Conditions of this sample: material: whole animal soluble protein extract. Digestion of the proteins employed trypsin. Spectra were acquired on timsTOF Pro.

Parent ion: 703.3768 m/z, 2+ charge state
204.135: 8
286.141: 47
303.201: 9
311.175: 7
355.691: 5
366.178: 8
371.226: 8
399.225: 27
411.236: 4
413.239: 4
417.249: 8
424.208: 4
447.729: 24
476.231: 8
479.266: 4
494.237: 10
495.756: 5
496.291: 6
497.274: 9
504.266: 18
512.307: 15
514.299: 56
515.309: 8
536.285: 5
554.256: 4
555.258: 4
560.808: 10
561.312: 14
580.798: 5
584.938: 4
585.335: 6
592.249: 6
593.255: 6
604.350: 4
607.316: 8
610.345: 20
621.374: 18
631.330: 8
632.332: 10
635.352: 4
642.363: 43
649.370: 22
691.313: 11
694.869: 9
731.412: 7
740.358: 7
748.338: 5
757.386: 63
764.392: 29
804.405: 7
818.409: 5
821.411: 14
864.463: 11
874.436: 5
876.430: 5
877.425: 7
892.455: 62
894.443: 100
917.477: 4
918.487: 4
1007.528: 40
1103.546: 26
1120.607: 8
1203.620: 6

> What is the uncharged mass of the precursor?
A neutral mass of 1404.739 Da follows from (m/z − 1.00728) × 2.

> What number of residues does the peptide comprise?
The peptide is 14 residues long.

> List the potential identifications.
ADVILHDGAPNVGK - secure, 99%

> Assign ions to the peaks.
* 204.135 = y2
* 286.141 = b3
* 303.201 = y3
* 366.178 = LHD internal
* 371.226 = a4
* 399.225 = b4
* 417.249 = y4
* 447.729 = y9++
* 495.756 = y10-NH3++
* 497.274 = y5-NH3
* 504.266 = y10++
* 512.307 = b5
* 514.299 = y5
* 560.808 = y11++
* 585.335 = y6
* 610.345 = y12++
* 621.374 = a6
* 642.363 = y7
* 649.370 = b6
* 694.869 = p-NH3++
* 740.358 = y8-NH3
* 757.386 = y8
* 764.392 = b7
* 821.411 = b8
* 864.463 = a9
* 874.436 = b9-H2O
* 876.430 = y9-H2O
* 877.425 = y9-NH3
* 892.455 = b9
* 894.443 = y9
* 1007.528 = y10
* 1103.546 = b11
* 1120.607 = y11